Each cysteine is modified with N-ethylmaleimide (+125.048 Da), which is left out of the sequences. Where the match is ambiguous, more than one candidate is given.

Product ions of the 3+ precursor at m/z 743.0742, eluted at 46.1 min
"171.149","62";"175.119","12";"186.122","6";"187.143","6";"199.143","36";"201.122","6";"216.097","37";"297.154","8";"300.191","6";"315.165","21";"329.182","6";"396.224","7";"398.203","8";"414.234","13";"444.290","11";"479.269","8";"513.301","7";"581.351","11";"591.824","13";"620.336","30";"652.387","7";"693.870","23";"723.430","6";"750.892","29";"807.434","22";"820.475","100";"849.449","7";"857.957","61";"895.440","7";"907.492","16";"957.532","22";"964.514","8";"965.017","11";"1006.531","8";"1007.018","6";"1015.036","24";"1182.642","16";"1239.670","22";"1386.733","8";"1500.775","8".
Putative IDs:
#1 VVTNVTLNFGPQHPAAHGVLR, secure, 99%
Modifications: none
Elemental formula: C100H159N31O27
Precursor error: -0.6 ppm
Cleavages seen: 16 of 20
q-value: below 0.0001
Neutral mass: 2226.201 Da
Stretches of unproven order: P11-Q12, G18-L20
Assignments:
m/z 820.475: y8
m/z 171.149: a2
m/z 857.957: y16++
m/z 216.097: int. TN
m/z 199.143: b2
m/z 620.336: y12++
m/z 750.892: y14++
m/z 1015.036: y19++
m/z 693.870: y13++
m/z 1239.670: y12
m/z 807.434: y15++
m/z 957.532: y9
m/z 315.165: int. VTN
m/z 1182.642: y11
m/z 907.492: y17++
m/z 414.234: b4
m/z 591.824: y11++
m/z 175.119: y1
m/z 965.017: y18++ isotope
m/z 581.351: y5
m/z 444.290: y4
m/z 1500.775: y14
m/z 297.154: int. VTN-H2O
m/z 964.514: y18++
m/z 479.269: y9++
m/z 1006.531: y19-NH3++
m/z 1386.733: y13
m/z 513.301: b5
m/z 652.387: y6
m/z 849.449: y16-NH3++
m/z 396.224: b4-H2O
m/z 723.430: y7
m/z 201.122: int. VT
m/z 300.191: b3
m/z 329.182: int. TLN

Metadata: The material is from Rattus norvegicus. Study of how hyperglycemia affects heart sensitivity to ischemia-reperfusion. Isolated rat hearts were perfused ex vivo with normoglycemic or hyperglycemic Krebs-Henseleit buffer and submitted to ischemia-reperfusion, and cardiac mitochondria were analysed by label-free shotgun proteomics. The sample: material: cardiac mitochondria; treatment: ex vivo ischemia-reperfusion; medium: hyperglycemic Krebs-Henseleit buffer. Digestion was done with trypsin. Run on Q Exactive HF.